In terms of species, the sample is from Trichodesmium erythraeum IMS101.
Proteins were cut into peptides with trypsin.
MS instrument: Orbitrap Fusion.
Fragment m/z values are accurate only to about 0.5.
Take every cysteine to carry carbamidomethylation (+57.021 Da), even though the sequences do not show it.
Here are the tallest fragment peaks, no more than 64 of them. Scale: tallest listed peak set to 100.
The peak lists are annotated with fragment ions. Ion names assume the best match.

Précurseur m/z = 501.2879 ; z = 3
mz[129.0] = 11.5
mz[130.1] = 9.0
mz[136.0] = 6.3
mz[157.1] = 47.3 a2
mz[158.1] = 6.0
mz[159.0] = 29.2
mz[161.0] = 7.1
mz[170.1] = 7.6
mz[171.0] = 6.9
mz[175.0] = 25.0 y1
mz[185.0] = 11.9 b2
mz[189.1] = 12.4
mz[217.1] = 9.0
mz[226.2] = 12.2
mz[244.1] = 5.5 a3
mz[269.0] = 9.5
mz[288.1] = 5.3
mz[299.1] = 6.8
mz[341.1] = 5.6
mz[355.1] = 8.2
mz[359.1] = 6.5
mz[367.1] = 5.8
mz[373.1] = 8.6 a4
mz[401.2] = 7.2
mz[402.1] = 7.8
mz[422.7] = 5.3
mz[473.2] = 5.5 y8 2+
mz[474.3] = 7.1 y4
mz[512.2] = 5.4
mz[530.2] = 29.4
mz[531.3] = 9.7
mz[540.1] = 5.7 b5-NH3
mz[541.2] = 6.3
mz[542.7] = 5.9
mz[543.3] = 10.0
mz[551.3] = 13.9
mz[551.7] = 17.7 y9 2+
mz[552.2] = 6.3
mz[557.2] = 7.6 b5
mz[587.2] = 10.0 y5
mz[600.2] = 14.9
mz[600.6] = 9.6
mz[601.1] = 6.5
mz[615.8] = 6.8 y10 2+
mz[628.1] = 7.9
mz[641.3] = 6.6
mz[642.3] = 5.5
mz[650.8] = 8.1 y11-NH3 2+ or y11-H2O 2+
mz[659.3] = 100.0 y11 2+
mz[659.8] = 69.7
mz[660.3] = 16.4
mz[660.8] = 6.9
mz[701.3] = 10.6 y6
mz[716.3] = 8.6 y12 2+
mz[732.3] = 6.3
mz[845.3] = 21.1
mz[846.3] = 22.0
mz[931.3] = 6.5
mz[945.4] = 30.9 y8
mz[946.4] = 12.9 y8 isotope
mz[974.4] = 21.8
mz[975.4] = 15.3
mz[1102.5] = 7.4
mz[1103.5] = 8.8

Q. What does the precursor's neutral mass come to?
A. Using (m/z − 1.00728) × 3, the mass is 1500.842 Da.

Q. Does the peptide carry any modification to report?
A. No, there is none to report.

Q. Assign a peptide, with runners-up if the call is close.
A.
* AISERPFNLSLVR (confident, 99%)

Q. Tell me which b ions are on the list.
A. b2 and b5.

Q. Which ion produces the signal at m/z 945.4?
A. What appears at m/z 945.4 is y8, namely the last 8 residues (PFNLSLVR), charge 1+.

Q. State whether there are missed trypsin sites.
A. None were missed.

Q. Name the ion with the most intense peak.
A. At m/z 659.3: y11 2+, corresponding to the last 11 residues (SERPFNLSLVR), charge 2+.